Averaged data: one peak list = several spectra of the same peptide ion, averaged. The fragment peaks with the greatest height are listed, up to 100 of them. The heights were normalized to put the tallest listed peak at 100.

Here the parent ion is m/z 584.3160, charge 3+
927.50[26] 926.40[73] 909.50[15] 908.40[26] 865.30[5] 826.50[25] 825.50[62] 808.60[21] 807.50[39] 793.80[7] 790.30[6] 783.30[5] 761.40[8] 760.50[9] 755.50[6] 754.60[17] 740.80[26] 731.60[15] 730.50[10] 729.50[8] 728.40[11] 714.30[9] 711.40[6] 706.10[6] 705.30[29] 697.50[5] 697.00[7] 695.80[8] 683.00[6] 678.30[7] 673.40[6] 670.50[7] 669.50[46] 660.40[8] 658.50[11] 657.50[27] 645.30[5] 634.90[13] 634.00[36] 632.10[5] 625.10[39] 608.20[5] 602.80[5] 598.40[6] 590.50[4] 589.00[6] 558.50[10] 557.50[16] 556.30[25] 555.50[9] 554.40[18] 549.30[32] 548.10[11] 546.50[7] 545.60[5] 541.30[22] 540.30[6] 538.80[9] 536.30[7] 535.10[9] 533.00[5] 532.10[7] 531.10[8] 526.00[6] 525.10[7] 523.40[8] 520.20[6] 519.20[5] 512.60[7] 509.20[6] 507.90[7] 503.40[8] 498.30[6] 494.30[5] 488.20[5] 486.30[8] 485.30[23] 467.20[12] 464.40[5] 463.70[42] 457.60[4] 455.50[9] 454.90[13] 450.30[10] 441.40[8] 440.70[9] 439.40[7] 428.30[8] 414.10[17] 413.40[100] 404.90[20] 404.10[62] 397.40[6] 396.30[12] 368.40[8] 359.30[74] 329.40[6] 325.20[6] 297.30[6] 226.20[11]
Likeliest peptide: GPVAAASAEATPATAAPVAK (99%)
Mods: none; Bonds covered: 9 of 19; Protein match: PTS system N-acetylglucosamine-specific EIICBA component (nagE, P09323); Location: 469-488; Taxon: Escherichia coli; Order taken from the database: G1-A4, A5-S7, A8-A10, P17-K20
Peaks accounted for:
  226.20 a3+
  325.20 b4+
  396.30 b5+ or y4-H2O+
  404.10 b10-H2O++
  413.40 b10++
  414.10 y4+
  454.90 b11-H2O++ or y10-H2O++
  463.70 b11++ or y10++
  467.20 b6+ or y5-H2O+
  485.30 y5+
  486.30 y5+ M+1
  548.10 b13++
  554.40 b7+
  555.50 b7+ M+1
  556.30 y6+
  625.10 b15-H2O++ or b8+
  634.00 b15++
  657.50 y7+
  658.50 y7+ M+1
  669.50 b16++
  714.30 y16++
  728.40 y8+
  825.50 y9+
  826.50 y9+ M+1
  926.40 b11+ or y10+

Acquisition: Source organism: Escherichia coli. Fragmentation used: CID. Fragment tolerance: 0.5 m/z.